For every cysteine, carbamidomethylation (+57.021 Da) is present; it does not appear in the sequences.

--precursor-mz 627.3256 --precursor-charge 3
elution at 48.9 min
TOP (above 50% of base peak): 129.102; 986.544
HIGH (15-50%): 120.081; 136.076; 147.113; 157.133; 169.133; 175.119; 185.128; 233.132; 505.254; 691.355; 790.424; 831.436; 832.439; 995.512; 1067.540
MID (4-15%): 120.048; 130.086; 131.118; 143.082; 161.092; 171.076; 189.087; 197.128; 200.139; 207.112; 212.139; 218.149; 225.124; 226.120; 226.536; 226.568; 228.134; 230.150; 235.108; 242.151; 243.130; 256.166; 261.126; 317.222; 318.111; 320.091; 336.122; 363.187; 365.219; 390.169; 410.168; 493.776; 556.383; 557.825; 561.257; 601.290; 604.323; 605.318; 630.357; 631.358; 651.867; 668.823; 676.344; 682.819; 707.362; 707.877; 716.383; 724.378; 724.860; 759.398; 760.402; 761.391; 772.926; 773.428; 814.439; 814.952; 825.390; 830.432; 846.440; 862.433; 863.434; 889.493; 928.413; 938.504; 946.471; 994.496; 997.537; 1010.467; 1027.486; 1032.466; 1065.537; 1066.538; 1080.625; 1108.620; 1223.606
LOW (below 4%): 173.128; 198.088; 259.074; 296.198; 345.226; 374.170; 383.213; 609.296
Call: STM[+15.9949]IESTKPVVSVCAVR (very high, 99%)
Molecular formula: C78H138N22O27S2 | Intensity explained: 32% | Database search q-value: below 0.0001 | Protein match: GTPase (Ferpe_0985, H9UC52) | Termini: one end was not made by the enzyme | Order taken from the database: S1-T2, S6-T7, A15-V16
What each peak is:
161.092,a2
171.076,b2-H2O
175.119,y1
189.087,b2
296.198,int PVV
318.111,b3-H2O
336.122,b3
345.226,y3
390.169,int M[+15.9949]IE
493.776,y9++
505.254,y4
557.825,y10++
604.323,y5
651.867,y12++
691.355,y6
707.877,y13-NH3++
716.383,y13++
772.926,y14++
773.428,y14++ 13C
790.424,y7
846.440,y15++
889.493,y8
986.544,y9

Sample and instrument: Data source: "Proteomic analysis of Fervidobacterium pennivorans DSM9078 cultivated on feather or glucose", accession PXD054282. The sample originates from Fervidobacterium pennivorans DSM 9078. The proteins were cleaved with trypsin. Recorded on Orbitrap Exploris 480.